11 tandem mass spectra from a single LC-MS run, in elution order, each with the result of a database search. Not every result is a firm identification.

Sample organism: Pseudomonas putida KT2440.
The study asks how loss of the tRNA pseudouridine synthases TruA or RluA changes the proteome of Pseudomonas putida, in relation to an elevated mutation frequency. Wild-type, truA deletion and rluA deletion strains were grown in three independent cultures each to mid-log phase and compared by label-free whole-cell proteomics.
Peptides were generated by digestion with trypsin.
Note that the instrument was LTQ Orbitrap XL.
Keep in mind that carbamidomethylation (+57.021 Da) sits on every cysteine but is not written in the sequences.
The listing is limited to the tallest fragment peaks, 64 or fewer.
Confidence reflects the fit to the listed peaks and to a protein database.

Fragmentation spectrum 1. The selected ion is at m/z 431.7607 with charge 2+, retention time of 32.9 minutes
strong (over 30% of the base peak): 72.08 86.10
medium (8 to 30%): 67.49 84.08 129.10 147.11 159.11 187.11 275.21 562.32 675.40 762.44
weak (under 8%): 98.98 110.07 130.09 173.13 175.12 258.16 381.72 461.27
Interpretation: VSLTADKK selected as M+1, high
Taxon: Pseudomonas putida | Observed mass: 861.507 Da (M+1 peak)
Interpreted peaks:
147.11 y(1) +K
275.21 y(2) +K
461.27 y(4) +AD
562.32 y(5) +T
675.40 y(6) +L
762.44 y(7) +S
381.72 y(7)++
187.11 b(2) +VS
129.10 y(1)-H2O
130.09 y(1)-NH3
159.11 a(2)
72.08 V immonium
84.08 K-NH3 immonium
86.10 L/I immonium

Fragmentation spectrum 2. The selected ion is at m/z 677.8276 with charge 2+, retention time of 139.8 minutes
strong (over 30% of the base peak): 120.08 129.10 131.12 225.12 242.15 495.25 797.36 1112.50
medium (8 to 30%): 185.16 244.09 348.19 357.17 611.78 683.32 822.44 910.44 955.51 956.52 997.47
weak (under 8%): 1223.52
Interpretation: LQDSLNGMFGSGK selected as M+1, low or LQDSLNGMFGGSK selected as M+1, low
Different peptides fit this precursor.
Observed mass: 1353.641 Da (M+1 peak)
Interpreted peaks (best match):
348.19 y(4)
495.25 y(5) +F
683.32 y(7) +GM
797.36 y(8) +N
910.44 y(9) +L
997.47 y(10) +S
1112.50 y(11) +D
242.15 b(2) +LQ
357.17 b(3) +D
129.10 y(1)-H2O
1223.52 y(12)-NH3
611.78 y(12)-H2O++
225.12 b(2)-NH3
244.09 int(QD)
120.08 F immonium

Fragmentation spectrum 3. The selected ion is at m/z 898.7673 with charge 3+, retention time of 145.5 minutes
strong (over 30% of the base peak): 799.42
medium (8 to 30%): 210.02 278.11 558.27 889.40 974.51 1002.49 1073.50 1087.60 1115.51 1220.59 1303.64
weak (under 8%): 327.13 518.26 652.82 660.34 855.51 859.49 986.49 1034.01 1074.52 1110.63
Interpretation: AEQEKSVDVEVTSAFALNQEQQDK selected as M+1, high
Taxon: Pseudomonas putida | Observed mass: 2693.280 Da (M+1 peak)
Interpreted peaks:
518.26 y(4)
889.40 y(7) +NQE
1002.49 y(8) +L
1073.50 y(9) +A
1220.59 y(10) +F
986.49 b(9)
1115.51 b(10) +E
558.27 b(10)++

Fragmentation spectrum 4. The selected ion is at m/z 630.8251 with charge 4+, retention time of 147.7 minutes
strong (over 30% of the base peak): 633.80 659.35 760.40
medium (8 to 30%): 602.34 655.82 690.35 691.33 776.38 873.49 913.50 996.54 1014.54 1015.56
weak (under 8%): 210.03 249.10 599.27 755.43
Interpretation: VRNNEFDHANLALGIEEAHALGK selected as M+2, low
Observed mass: 2519.271 Da (M+2 peak)
Interpreted peaks:
599.27 b(10)++
655.82 b(11)++ +L
691.33 b(12)++ +A
776.38 b(14)++ +LG

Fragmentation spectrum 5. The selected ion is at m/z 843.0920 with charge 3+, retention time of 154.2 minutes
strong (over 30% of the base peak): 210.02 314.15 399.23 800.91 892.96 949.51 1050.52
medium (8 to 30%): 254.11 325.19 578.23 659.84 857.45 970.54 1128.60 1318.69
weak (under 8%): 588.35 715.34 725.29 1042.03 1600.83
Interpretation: AGGAGIPAFYTATGYGTPVADGKEVR selected as M+1, low
Observed mass: 2526.254 Da (M+1 peak)
Interpreted peaks:
588.35 y(5)
970.54 y(9)
1128.60 y(11) +GT
892.96 y(17)++
1050.52 y(20)++ +PAF
314.15 b(5)

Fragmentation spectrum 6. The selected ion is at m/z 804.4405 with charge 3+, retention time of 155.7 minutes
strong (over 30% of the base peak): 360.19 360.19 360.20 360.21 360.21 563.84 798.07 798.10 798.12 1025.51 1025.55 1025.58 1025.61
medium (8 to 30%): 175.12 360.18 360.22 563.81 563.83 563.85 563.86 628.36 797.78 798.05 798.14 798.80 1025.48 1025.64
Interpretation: RMLINATQPEELRVALVDGQR selected as M+2, high
Taxon: Pseudomonas putida | Observed mass: 2410.300 Da (M+2 peak)
Interpreted peaks:
175.12 y(1) +R
360.20 y(3) +GQ
563.84 y(10)++
628.36 b(5)
798.10 prec-NH3+++

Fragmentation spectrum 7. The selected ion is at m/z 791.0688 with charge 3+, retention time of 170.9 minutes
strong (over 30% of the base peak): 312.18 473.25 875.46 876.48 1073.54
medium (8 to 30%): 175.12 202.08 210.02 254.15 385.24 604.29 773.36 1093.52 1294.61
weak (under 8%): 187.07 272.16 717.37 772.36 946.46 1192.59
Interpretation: VTALVCTPNLNNPTSALMPNSR selected as M+1, high
Taxon: Pseudomonas putida | Observed mass: 2370.185 Da (M+1 peak)
Interpreted peaks:
175.12 y(1) +R
473.25 y(4) +PNS
604.29 y(5) +M
717.37 y(6) +L
1073.54 y(10)
272.16 b(3) +VTA
385.24 b(4) +L
254.15 b(3)-H2O

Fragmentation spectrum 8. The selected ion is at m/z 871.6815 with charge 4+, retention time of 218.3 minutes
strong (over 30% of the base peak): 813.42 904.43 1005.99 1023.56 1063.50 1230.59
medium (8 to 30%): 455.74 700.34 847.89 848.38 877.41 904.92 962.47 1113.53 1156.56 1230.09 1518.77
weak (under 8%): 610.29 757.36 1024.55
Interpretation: SNLNRDIPIFSVDSGLYFDRNTSLFGTNYR selected as M+2, high
Taxon: Pseudomonas putida | Observed mass: 3482.697 Da (M+2 peak)
Interpreted peaks:
610.29 y(5)
757.36 y(6) +F
877.41 y(14)++
962.47 y(16)++ +GL
1005.99 y(17)++ +S
1063.50 y(18)++ +D
1156.56 y(20)++ +SV
1230.09 y(21)++ +F
700.34 b(6)
813.42 b(7) +I
455.74 b(8)++ +P
1023.56 b(9) +I
1518.77 y(26)-NH3++
1230.59 y(21)++ M+1

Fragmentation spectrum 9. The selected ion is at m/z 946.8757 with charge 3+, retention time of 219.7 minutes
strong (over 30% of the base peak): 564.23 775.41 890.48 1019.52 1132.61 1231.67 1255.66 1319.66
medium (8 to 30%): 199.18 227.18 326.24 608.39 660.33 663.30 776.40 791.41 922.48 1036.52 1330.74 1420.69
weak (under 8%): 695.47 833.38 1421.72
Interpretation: LIVIKQPIGVTAAITPWNFPAAM(ox)ITR selected as M+1, high
Taxon: Pseudomonas putida | Observed mass: 2837.605 Da (M+1 peak)
Interpreted peaks:
775.41 y(7)
922.48 y(8) +F
1036.52 y(9) +N
1319.66 y(11) +PW
660.33 y(11)++
1420.69 y(12) +T
227.18 b(2) +LI
326.24 b(3) +V
695.47 b(6) +IKQ
1255.66 y(11)-CH4SO
608.39 b(12)-H2O++
199.18 a(2)

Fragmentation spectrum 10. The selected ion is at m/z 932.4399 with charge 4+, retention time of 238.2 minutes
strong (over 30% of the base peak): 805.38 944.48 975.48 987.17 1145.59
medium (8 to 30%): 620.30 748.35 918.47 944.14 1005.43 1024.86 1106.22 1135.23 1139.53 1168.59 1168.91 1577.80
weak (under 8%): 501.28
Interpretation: VCDSMVCYIGGHESVVSQIQSELGIGLGQTTADGR selected as M+3, low or VCDSMVCYIGGHESVVSQ(deam)IQSELGIGLGQTTADGR selected as M+2, very low
Either deamidation, or the instrument picked a heavier isotope.
Observed mass: 3725.730 Da (M+3 peak)
Interpreted peaks (best match):
620.30 y(6)
748.35 y(7) +Q
805.38 y(8) +G
918.47 y(9) +L
975.48 y(10) +G
1145.59 y(12) +GI

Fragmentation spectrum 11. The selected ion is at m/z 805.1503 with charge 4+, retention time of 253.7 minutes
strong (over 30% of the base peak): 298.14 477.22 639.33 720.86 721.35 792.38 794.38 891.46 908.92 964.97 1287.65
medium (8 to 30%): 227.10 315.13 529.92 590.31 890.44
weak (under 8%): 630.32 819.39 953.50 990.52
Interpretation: GQDVHRGDVVTIYM(ox)PMIPEAVVAMLACAR selected as M+2, high
Taxon: Pseudomonas putida | Observed mass: 3216.572 Da (M+2 peak)
Interpreted peaks:
477.22 y(4)
590.31 y(5) +L
721.35 y(6) +M
792.38 y(7) +A
891.46 y(8) +V
990.52 y(9) +V
1287.65 y(12) +PEA
639.33 b(12)++
720.86 b(13)++ +Y
794.38 b(14)++ +M(ox)
529.92 b(14)+++
964.97 b(17)++ +PMI
630.32 b(12)-H2O++
227.10 int(PE)
298.14 int(PEA)